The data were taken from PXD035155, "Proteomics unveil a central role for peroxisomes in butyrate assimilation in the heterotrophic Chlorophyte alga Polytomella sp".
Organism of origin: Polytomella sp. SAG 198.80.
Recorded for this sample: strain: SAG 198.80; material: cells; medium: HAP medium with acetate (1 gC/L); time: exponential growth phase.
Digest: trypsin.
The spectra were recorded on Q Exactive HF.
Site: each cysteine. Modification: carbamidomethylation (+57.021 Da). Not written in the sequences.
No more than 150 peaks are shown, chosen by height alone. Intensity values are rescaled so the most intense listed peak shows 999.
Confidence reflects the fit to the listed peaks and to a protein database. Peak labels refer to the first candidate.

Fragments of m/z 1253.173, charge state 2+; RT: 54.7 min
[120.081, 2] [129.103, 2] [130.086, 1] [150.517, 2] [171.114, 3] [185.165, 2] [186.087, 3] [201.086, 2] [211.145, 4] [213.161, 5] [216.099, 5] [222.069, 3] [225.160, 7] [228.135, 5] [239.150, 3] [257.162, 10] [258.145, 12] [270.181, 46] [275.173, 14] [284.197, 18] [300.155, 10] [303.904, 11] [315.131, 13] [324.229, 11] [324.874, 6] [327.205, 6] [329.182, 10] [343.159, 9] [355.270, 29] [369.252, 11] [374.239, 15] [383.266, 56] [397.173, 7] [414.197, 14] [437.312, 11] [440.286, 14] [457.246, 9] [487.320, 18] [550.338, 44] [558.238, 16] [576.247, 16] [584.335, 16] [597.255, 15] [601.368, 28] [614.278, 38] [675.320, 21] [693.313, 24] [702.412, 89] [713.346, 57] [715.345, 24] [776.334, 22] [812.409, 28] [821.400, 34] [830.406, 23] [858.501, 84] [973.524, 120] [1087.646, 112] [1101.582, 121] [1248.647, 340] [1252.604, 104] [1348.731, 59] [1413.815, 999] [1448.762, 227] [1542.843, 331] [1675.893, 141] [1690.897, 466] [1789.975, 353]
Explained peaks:
275.173: y2 +QK
374.239: y3 +V
487.320: y4 +L
601.368: y5 +N
702.412: y6 +T
858.501: y8 +GV
973.524: y9 +D
1101.582: y10 +Q
1248.647: y11 +F
1448.762: y13 +TV
1675.893: y16 +GGL
270.181: b3 +VGI
383.266: b4 +L
130.086: y1-17
257.162: y2-18
258.145: y2-17
584.335: y5-17
129.103: a2
355.270: a4
228.135: int. GGL
284.197: int. GIL
329.182: int. TNL
120.081: imm F
Top candidate: VGILVGSGM(ox)GGLTVFQDGVTNLVQK (0.99)
Modified residues: oxidation on M9 | Bonds covered: 13 of 24 | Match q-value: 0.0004 | Order not shown by the fragments: V1-I3, V5-M9, G10-L12, T13-V14, G18-V19, Q24-K25